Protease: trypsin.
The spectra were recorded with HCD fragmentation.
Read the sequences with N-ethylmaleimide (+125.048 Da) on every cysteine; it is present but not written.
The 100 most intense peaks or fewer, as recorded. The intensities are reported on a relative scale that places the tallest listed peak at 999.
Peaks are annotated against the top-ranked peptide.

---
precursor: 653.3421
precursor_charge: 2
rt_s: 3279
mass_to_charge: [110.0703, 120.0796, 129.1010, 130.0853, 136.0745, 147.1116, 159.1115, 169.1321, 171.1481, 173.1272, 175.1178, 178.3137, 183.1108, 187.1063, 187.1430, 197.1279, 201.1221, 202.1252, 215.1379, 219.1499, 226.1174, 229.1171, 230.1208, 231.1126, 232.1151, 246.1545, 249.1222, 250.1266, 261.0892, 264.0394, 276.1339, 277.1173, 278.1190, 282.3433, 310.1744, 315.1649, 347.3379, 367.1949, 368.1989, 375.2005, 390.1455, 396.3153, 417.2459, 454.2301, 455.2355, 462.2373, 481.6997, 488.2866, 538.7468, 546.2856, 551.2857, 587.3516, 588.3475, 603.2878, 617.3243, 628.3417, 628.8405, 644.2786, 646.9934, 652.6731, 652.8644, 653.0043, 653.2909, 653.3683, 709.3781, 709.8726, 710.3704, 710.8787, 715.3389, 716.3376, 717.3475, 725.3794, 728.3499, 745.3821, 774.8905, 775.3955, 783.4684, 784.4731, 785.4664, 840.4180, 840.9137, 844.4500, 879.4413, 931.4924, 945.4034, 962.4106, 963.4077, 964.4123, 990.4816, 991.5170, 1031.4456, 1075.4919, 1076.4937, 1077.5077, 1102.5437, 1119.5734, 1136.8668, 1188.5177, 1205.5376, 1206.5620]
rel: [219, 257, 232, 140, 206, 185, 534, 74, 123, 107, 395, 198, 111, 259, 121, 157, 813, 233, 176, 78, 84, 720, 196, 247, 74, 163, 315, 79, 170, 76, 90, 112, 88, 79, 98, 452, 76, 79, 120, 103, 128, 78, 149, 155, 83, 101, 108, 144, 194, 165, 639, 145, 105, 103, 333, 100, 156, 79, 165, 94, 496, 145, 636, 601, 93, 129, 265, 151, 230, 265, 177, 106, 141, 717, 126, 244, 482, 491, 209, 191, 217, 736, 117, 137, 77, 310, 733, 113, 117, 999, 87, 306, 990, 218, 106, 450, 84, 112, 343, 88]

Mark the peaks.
{"175.1178": "y1 +R", "417.2459": "y3 +LE", "546.2856": "y4 +E", "617.3243": "y5 +A", "745.3821": "y6 +Q", "844.4500": "y7 +V", "991.5170": "y8 +F", "1119.5734": "y9 +Q", "187.1063": "b2 +SV", "315.1649": "b3 +Q", "462.2373": "b4 +F", "728.3499": "y6-17", "1102.5437": "y9-17", "551.2857": "y9-18^2", "159.1115": "a2", "375.2005": "VQF internal", "120.0796": "imm F"}

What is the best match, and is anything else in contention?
{"SVQFVQAELER": "very strong, 99%"}